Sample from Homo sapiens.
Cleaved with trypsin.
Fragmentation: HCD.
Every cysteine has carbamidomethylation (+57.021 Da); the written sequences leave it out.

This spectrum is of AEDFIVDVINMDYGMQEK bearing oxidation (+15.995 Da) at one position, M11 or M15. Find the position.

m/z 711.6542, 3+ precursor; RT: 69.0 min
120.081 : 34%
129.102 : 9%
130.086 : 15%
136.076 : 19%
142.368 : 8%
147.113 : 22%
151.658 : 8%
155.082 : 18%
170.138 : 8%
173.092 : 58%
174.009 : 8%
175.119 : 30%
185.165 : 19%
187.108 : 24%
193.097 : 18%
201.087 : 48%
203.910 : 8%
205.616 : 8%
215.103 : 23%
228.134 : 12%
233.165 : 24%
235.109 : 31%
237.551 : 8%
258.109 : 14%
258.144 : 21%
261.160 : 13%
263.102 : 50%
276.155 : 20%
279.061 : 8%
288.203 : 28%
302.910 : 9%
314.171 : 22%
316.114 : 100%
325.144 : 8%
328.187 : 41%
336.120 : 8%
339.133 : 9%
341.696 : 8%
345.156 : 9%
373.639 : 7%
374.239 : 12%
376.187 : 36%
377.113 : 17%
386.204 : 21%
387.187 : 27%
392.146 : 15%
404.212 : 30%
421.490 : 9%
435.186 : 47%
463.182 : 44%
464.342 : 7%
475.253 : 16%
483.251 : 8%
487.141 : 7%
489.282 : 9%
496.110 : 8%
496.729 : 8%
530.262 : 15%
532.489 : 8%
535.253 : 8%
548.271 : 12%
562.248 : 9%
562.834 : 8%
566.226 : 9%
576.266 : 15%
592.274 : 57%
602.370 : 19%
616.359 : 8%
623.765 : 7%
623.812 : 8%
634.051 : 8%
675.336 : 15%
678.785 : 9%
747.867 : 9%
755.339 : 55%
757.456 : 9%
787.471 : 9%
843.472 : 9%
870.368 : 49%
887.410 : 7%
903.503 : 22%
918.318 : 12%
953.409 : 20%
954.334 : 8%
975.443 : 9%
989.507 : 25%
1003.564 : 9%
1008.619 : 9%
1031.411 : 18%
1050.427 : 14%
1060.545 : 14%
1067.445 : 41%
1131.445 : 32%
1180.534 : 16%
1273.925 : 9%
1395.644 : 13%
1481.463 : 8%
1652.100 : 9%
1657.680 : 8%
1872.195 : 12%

Putting the modification on M11 matches y5 at 592.274, y6 at 755.339 and y7 at 870.368; putting it on M15 does not. The modification is on M11: AEDFIVDVINM(ox)DYGMQEK.

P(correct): 0.99
Fragment assignments: 147.113 y1, 276.155 y2, 404.212 y3, 535.253 y4, 592.274 y5, 755.339 y6, 870.368 y7, 1131.445 y9, 566.226 y9^2, 201.087 b2, 316.114 b3, 463.182 b4, 576.266 b5, 675.336 b6, 129.102 y1-H2O, 130.086 y1-NH3, 258.144 y2-H2O, 386.204 y3-H2O, 387.187 y3-NH3, 953.409 y8-CH4SO, 1067.445 y9-CH4SO, 1180.534 y10-CH4SO, 173.092 a2, 435.186 a4, 548.271 a5, 314.171 int VDV, 328.187 int IVD, 336.120 int DYG, 376.187 int DFI, 377.113 int NM(ox)D, 392.146 int EDF, 475.253 int DFIV, 120.081 Imm-F, 136.076 Imm-Y